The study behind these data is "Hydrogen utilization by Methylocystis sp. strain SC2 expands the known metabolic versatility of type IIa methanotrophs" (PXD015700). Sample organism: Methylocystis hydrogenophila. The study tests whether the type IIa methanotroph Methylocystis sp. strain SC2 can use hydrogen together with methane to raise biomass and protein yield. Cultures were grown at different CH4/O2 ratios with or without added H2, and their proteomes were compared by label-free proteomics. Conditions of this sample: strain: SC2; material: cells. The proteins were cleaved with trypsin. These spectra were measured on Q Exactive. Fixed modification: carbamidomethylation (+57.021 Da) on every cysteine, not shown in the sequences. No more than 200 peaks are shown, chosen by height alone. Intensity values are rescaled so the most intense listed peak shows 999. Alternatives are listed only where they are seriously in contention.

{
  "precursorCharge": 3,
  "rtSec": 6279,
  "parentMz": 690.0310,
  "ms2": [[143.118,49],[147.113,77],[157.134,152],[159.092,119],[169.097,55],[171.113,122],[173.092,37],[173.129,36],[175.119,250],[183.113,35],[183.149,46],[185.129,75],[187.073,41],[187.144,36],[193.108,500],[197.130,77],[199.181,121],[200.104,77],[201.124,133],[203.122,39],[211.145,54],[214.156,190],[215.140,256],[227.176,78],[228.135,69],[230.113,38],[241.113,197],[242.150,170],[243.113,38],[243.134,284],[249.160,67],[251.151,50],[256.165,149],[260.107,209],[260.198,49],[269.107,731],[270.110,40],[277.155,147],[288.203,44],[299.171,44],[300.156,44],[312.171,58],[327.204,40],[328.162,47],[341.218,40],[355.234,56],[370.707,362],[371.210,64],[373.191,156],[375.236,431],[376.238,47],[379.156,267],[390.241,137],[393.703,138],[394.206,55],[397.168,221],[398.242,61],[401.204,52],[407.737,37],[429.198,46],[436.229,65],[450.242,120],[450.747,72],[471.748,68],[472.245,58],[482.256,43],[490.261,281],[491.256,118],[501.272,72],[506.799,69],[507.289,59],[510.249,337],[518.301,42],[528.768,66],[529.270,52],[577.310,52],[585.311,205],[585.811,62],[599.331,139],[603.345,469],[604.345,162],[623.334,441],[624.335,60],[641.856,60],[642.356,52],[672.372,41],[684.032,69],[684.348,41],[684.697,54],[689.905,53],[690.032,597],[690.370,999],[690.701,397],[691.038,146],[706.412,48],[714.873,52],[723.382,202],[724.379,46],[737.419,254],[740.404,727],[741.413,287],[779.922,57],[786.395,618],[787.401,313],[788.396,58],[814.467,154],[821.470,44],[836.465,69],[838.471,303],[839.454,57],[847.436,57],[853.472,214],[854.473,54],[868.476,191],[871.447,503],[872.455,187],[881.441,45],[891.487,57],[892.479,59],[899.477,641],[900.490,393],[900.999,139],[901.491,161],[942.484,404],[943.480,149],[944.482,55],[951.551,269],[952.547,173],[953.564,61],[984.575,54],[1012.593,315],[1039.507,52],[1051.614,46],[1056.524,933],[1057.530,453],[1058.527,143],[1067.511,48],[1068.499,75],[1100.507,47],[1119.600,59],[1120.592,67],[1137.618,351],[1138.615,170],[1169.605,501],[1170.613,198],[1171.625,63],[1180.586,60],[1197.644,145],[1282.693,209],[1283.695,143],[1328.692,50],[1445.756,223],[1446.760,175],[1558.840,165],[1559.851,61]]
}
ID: unassigned
Precursor neutral mass: 2067.071 Da